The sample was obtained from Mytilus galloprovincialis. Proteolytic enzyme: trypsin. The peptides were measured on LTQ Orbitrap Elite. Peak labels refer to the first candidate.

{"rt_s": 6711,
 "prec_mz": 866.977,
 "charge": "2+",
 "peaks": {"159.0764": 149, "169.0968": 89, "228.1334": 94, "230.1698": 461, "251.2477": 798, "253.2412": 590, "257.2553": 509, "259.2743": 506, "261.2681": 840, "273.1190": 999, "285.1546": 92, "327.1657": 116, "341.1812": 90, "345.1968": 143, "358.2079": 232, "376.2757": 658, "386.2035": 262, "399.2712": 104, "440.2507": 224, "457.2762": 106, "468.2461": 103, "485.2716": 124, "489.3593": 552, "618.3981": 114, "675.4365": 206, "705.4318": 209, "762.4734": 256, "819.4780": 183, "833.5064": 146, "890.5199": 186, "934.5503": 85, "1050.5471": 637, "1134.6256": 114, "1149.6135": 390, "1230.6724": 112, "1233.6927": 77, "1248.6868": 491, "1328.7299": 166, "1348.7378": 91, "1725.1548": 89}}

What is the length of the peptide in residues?
14 amino acid residues.

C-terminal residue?
K (lysine).

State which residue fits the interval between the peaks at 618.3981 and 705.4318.
A gap of 87.0337 fits serine (S), residue mass 87.0320.

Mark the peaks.
376.2757: y1 +K[TMT6plex] | 489.3593: y2 +L | 618.3981: y3 +E | 705.4318: y4 +S | 819.4780: y5 +N | 890.5199: y6 +A | 1050.5471: y7 +C[Carbamidomethyl] | 1149.6135: y8 +V | 1248.6868: y9 +V | 159.0764: b2 +TG | 273.1190: b3 +N | 386.2035: b4 +L | 485.2716: b5 +V | 1230.6724: y9-18 | 468.2461: b5-17 | 358.2079: a4 | 457.2762: a5 | 228.1334: internal NL | 285.1546: internal GNL | 230.1698: tag ion

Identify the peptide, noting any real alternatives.
TGNLVVVC[Carbamidomethyl]ANSELK[TMT6plex]
Match confidence: firm, 99%

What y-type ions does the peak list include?
y1, y2, y3, y4, y5, y6, y7, y8 and y9.